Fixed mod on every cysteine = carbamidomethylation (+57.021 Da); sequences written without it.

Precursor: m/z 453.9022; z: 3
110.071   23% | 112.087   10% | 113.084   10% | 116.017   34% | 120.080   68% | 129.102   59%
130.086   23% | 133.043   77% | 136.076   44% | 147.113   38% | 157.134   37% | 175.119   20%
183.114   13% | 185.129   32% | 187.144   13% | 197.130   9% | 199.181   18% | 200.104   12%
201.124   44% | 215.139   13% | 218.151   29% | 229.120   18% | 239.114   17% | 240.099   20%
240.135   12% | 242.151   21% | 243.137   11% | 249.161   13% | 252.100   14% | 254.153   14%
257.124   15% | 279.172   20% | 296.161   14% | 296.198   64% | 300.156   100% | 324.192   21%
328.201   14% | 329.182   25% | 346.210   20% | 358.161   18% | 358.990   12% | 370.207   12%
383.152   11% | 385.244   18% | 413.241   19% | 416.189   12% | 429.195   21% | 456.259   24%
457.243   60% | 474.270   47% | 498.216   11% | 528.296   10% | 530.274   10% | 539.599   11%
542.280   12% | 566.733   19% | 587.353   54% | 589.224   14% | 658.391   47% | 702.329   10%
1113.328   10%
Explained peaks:
147.113	y1 +K
218.151	y2 +A
346.210	y3 +Q
474.270	y4 +Q
587.353	y5 +L
658.391	y6 +A
185.129	b2 +LA
300.156	b3 +D
413.241	b4 +L
542.280	b5 +E
129.102	y1-H2O
130.086	y1-NH3
201.124	y2-NH3
328.201	y3-H2O
329.182	y3-NH3
456.259	y4-H2O
457.243	y4-NH3
157.134	a2
385.244	a4
358.161	int DLE
370.207	int LQQ
133.043	immonium C(cam)
Ranking:
  LADLECALQQAK	99%
Elemental formula: C57H98N16O20S
Calculated monoisotopic mass: 1358.6864 Da
Matched intensity: 53%
Backbone bonds with an ion: 10 of 11
From protein: Keratin, type II cuticular Hb4 (KRT84, Q9NSB2)
Organism: Homo sapiens

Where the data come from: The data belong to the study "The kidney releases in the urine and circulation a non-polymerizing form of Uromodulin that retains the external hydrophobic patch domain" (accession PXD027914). Organism of origin: Homo sapiens. The sample: material: urine; method: Orbitrap Exploris 480, FAIMS 3 compensation voltages, 180 min gradient. Digestion enzyme: trypsin. Fragmentation technique: HCD.